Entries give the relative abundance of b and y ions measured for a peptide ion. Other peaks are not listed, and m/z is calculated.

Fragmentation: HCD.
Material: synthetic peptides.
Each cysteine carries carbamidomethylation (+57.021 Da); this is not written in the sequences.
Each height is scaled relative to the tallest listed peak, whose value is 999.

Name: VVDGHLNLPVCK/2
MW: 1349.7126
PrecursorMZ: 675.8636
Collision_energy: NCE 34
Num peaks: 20
147.113 517 y1
199.144 132 b2
307.143 999 y2
406.212 127 y3
490.771 111 y8²⁺
503.265 798 y4
508.251 307 b5
519.282 80 y9²⁺
576.795 245 y10²⁺
616.349 89 y5
621.336 194 b6
626.329 129 y11²⁺
730.392 241 y6
735.378 368 b7
843.476 312 y7
848.462 669 b8
945.515 78 b9
1037.556 149 y9
1044.584 191 b10
1152.583 228 y10

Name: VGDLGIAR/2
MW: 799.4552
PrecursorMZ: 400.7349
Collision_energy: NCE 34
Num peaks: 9
157.097 33 b2
175.119 999 y1
246.156 23 y2
359.240 130 y3
416.262 415 y4
442.230 49 b5
529.346 316 y5
644.373 348 y6
701.394 115 y7

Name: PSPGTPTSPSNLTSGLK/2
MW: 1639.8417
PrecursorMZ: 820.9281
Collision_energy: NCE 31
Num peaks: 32
147.113 138 y1
185.092 185 b2
260.197 89 y2
282.145 36 b3
317.218 54 y3
339.166 131 b4
404.250 56 y4
440.214 178 b5
458.759 9 y9²⁺
502.275 26 y10²⁺
505.298 169 y5
537.267 31 b6
601.325 494 y12²⁺
618.382 36 y6
638.314 25 b7
651.849 48 y13²⁺
725.346 127 b8
728.886 764 y15²⁺
732.425 42 y7
772.402 200 y16²⁺
819.457 38 y8
822.399 71 b9
916.510 402 y9
1003.542 161 y10
1104.589 133 y11
1136.558 22 b12
1201.642 999 y12
1237.606 7 b13
1302.690 33 y13
1359.711 58 y14
1456.764 27 y15
1543.796 7 y16

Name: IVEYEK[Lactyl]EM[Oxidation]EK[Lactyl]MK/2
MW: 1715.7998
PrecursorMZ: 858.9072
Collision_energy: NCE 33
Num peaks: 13
147.113 363 y1
213.160 999 b2
278.153 287 y2
342.202 351 b3
478.269 390 y3
542.257 119 y7²⁺
607.312 299 y4
754.347 356 y5
883.390 549 y6
1083.506 539 y7
1212.549 499 y8
1375.612 348 y9
1504.655 326 y10

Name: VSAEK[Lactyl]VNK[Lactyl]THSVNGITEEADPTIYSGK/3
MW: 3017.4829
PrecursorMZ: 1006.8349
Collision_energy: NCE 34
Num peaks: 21
147.113 102 y1
187.108 106 b2
204.134 82 y2
258.145 74 b3
291.166 236 y3
387.187 76 b4
454.230 494 y4
567.314 121 y5
587.304 157 b5
668.361 83 y6
686.372 72 b6
765.414 999 y7
798.405 70 b14²⁺
880.441 181 y8
951.478 222 y9
1080.521 121 y10
1209.563 124 y11
1310.611 254 y12
1325.670 60 b11
1424.738 39 b12
1480.717 53 y14

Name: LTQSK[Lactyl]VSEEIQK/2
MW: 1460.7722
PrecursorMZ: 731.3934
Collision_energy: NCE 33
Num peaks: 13
147.113 976 y1
215.139 720 b2
275.171 460 y2
343.198 222 b3
388.255 256 y3
430.230 121 b4
517.298 238 y4
733.373 999 y6
832.441 747 y7
1032.557 283 y8
1074.531 222 b9
1119.589 773 y9
1247.648 106 y10

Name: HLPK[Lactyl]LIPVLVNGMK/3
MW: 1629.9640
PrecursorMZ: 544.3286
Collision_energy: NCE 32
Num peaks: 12
147.113 56 y1
251.150 136 b2
274.663 662 b4²⁺
335.175 59 y3
429.249 405 y8²⁺
436.274 39 b7²⁺
548.286 209 y5
548.319 367 b4
661.370 999 y6
760.439 47 y7
774.487 208 b6
857.491 601 y8

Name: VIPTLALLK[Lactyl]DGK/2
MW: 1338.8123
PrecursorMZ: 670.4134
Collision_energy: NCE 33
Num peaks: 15
147.113 70 y1
204.134 209 y2
213.160 207 b2
310.213 15 b3
319.161 217 y3
411.260 32 b4
465.287 18 y8²⁺
519.277 499 y4
564.337 601 y10²⁺
632.361 492 y5
745.445 578 y6
816.483 963 y7
929.567 999 y8
1030.614 628 y9
1127.667 914 y10

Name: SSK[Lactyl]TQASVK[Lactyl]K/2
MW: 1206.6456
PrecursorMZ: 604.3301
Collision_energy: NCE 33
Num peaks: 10
147.113 261 y1
175.071 153 b2
347.229 791 y2
375.187 269 b3
446.297 112 y3
533.329 311 y4
604.366 226 y5
732.425 202 y6
833.473 999 y7
1033.589 156 y8

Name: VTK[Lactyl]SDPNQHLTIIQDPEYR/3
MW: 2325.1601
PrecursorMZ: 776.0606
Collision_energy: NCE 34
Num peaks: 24
175.119 191 y1
201.123 203 b2
338.182 216 y2
340.156 69 y5²⁺
401.239 27 b3
467.225 15 y3
564.278 999 y4
603.298 24 b5
647.325 18 b11²⁺
679.305 70 y5
692.865 35 y11²⁺
807.363 154 y6
813.915 31 y13²⁺
862.442 272 y14²⁺
919.955 21 y15²⁺
920.447 210 y7
942.453 26 b8
963.471 107 y16²⁺
1033.531 145 y8
1063.529 65 y17²⁺
1114.053 21 y18²⁺
1134.579 375 y9
1247.663 192 y10
1384.722 95 y11